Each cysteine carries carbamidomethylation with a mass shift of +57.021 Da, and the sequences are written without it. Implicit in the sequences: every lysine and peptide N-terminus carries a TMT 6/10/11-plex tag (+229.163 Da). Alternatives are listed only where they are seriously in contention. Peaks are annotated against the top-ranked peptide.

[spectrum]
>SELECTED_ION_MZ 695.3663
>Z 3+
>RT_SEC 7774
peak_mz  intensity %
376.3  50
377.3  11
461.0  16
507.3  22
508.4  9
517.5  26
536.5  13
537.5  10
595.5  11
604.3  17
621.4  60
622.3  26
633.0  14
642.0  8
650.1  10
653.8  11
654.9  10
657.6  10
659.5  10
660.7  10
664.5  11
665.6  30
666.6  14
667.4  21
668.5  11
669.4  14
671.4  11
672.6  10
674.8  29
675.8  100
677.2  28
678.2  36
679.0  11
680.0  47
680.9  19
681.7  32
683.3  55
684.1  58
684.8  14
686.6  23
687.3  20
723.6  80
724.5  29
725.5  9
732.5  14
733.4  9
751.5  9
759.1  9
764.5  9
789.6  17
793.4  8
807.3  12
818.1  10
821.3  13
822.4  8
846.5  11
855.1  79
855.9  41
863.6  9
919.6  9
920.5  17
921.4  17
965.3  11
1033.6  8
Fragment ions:
376.3 y1
507.3 y2
621.4 y3
920.5 b6
1033.6 b7
675.8 b10²⁺
732.5 b11²⁺
789.6 b12²⁺
855.1 b13²⁺
723.6 b11-H2O²⁺
517.5 b7²⁺ or y7-H2O²⁺
821.3 b5 or y5
377.3 y1 13C
508.4 y2 13C
622.3 y3 13C
Candidates, best first:
- YMAPEVLDDSINMK: 90%
Modified residues: only the fixed ones
Mass error: +1.7 ppm
Explained intensity: 38%
Bond coverage: 6 of 13
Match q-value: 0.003
Protein's organism: Homo sapiens
Precursor neutral mass: 2083.077 Da
Order taken from the database: Y1-V6, D8-S10

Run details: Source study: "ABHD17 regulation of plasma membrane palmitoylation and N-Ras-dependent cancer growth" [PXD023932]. Organism of origin: Homo sapiens. Recorded for this sample: strain: OCI-AML3; material: cells. Cleaved with trypsin. For these spectra the fragmentation method was CID. Fragments were measured at unit resolution, so match them within 0.5 m/z.